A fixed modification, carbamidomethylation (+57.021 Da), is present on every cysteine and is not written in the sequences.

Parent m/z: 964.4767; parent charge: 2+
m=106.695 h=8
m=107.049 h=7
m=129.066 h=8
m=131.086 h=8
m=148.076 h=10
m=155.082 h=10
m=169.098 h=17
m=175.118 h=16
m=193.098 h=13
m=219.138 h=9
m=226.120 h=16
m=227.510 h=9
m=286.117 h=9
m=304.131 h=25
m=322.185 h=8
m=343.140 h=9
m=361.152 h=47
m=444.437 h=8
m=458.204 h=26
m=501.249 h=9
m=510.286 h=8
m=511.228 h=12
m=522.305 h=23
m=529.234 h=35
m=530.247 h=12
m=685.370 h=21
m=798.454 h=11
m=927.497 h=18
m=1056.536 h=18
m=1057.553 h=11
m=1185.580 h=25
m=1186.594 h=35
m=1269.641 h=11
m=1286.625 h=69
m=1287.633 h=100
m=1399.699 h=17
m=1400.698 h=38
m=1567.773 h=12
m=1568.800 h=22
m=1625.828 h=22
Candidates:
  [Formyl]-FQGPALTEEEIYSLFR - high, 85%
  another sequence or form - very low, 15%
Modifications: formylation on the N-terminus; Monoisotopic mass: 1926.9363 Da; Share of listed intensity explained: 75%; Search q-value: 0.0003; Protein match: Mitochondrial escape protein 2 (YME2, P32843); Position in protein: 204-219; Species: Saccharomyces cerevisiae; Residues whose order the peaks leave open: F1-Q2, S13-L14
Assignments: 148.076 = a1 | 155.082 = int. GP | 169.098 = int. PA | 175.118 = y1 | 226.120 = int. GPA | 286.117 = b2-H2O | 304.131 = b2 | 322.185 = y2 | 343.140 = b3-H2O | 361.152 = b3 | 458.204 = b4 | 501.249 = a5 | 511.228 = b5-H2O | 522.305 = y4 | 529.234 = b5 | 685.370 = y5 | 798.454 = y6 | 927.497 = y7 | 1056.536 = y8 | 1185.580 = y9 | 1186.594 = y9 isotope | 1286.625 = y10 | 1287.633 = y10 isotope | 1399.699 = y11 | 1567.773 = y13

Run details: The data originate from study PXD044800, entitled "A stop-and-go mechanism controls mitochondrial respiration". Species sampled: Saccharomyces cerevisiae. Conditions of this sample: material: mitochondria. Enzyme used for proteolysis: trypsin. MS used: Orbitrap Exploris 480.